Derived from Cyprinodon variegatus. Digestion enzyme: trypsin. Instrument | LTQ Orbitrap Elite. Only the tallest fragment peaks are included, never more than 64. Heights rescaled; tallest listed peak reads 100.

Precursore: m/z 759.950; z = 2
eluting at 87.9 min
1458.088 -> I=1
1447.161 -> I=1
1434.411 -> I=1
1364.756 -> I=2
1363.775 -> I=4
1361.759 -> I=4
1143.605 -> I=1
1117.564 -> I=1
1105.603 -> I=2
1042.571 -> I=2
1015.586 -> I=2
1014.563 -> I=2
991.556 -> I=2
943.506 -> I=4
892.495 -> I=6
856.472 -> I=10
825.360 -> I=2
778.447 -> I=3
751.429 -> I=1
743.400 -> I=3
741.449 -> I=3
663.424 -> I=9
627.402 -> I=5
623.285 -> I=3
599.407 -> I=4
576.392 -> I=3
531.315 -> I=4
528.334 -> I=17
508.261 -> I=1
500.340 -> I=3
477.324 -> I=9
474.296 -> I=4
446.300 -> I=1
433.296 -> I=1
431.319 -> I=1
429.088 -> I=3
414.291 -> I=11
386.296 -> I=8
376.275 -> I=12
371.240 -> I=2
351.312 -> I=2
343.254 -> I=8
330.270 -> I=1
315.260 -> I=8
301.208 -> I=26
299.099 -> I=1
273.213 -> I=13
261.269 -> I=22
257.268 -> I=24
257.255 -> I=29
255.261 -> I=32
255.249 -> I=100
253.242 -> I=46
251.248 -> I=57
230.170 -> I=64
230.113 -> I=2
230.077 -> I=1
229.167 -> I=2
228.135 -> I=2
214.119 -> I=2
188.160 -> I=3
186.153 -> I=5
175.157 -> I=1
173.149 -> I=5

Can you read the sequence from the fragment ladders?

Given a precursor m/z of 759.950 and a charge of 2+, the neutral mass equals 1517.885 Da.

y series (read from the C-terminus; start 19.018, water plus a proton):
y1 376.275: +357.257 = K(+229.16)
y2 477.324: +101.049 = T
y3 576.392: +99.068 = V
y4 663.424: +87.032 = S
y5 778.447: +115.023 = D
y6 892.495: +114.048 = N
y7 991.556: +99.061 = V
y8 1105.603: +114.047 = N
Spacing between the final y ion and MH+: 413.29 = possibly A + L/I, after taking off the terminal +229.16

From a start of one proton (1.007), the b ions read from the N-terminal end:
b1 301.208: +300.201 = A with the terminal +229.16
b2 414.291: +113.083 = L/I
b3 528.334: +114.043 = N
b4 627.402: +99.068 = V
b5 741.449: +114.047 = N
b6 856.472: +115.023 = D
b7 943.506: +87.034 = S
b8 1042.571: +99.065 = V
Step from the last b ion to MH+ less water: 458.31 = possibly K(+229.16) + T

It matches (tmt)-AINVNDSVTK(tmt), which is 1517.882 Da by calculation. Note that the steps do not separate L from I.

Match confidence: 99%
Peak identities:
mz,ion
230.170,tag ion
273.213,a(1)+
301.208,b(1)+
376.275,y(1)+
386.296,a(2)+
414.291,b(2)+
477.324,y(2)+
500.340,a(3)+
528.334,b(3)+
576.392,y(3)+
599.407,a(4)+
627.402,b(4)+
663.424,y(4)+
741.449,b(5)+
751.429,precursor-NH3++
778.447,y(5)+
856.472,b(6)+
892.495,y(6)+
943.506,b(7)+
991.556,y(7)+
1042.571,b(8)+
1105.603,y(8)+